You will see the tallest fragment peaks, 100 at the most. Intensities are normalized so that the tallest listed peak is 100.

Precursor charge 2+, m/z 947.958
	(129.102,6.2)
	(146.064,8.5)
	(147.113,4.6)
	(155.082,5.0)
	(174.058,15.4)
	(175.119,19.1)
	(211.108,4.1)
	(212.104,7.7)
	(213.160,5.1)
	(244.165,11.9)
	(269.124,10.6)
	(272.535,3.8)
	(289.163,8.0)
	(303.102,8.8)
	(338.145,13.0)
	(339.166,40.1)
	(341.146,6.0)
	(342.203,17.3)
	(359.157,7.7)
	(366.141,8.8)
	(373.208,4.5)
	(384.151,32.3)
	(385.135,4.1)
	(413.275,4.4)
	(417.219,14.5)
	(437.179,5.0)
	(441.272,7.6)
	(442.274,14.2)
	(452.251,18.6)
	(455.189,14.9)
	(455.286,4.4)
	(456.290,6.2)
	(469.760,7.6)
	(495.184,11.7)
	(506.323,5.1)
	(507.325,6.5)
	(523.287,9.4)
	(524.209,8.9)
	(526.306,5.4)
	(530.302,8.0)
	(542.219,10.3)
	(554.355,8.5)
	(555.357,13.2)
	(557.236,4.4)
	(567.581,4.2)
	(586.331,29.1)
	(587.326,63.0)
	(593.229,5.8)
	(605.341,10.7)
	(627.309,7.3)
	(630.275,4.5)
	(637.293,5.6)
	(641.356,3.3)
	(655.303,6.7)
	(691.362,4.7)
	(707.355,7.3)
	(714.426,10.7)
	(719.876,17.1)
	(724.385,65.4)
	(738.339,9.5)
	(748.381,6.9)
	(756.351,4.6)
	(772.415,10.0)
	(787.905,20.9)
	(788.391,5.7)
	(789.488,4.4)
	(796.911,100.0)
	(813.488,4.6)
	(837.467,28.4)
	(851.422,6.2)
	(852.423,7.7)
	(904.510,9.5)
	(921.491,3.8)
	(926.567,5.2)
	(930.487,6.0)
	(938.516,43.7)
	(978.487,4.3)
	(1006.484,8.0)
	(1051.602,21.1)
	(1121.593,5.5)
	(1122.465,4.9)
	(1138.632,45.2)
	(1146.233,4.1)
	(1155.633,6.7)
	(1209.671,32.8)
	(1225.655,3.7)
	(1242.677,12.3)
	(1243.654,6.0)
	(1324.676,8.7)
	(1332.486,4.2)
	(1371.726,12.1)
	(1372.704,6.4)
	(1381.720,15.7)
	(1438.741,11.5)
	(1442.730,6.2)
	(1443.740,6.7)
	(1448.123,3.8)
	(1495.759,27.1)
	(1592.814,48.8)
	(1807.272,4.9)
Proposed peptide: (+42.01)-MEPGGGDASLTLHGLQNR (99%)
Molecular formula: C78H127N25O28S; Bonds covered: 16 of 17; Protein match: GPI alpha-1,2-mannosyltransferase 3 (PIGB, Q92521); Location: 10-27; Organism: Homo sapiens; Measured neutral mass: 1893.901 Da
Identified fragments: 146.064 is a1; 155.082 is internal PG; 174.058 is b1; 175.119 is y1; 212.104 is internal PGG; 269.124 is internal PGGG; 289.163 is y2; 303.102 is b2; 341.146 is internal EPGG; 373.208 is internal ASLT; 384.151 is internal PGGGD; 417.219 is y3; 455.189 is internal PGGGDA; 526.306 is y9++; 530.302 is y4; 587.326 is y5; 605.341 is y11++; 691.362 is y13++; 707.355 is y6-NH3; 719.876 is y14++; 724.385 is y6; 748.381 is y15++; 787.905 is y16-H2O++; 788.391 is y16-NH3++; 796.911 is y16++; 837.467 is y7; 852.423 is y17-H2O++; 921.491 is y8-NH3; 938.516 is y8; 1051.602 is y9; 1138.632 is y10; 1209.671 is y11; 1381.720 is y13; 1438.741 is y14; 1495.759 is y15; 1592.814 is y16

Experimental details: Source species: Homo sapiens. Sample details: clinical group: histologically normal; time: adult; material: retina; extract: basic reversed-phase peptide fractionation; method: basic reversed-phase fractionation, LTQ Orbitrap Elite; fraction: 09. These are HCD spectra.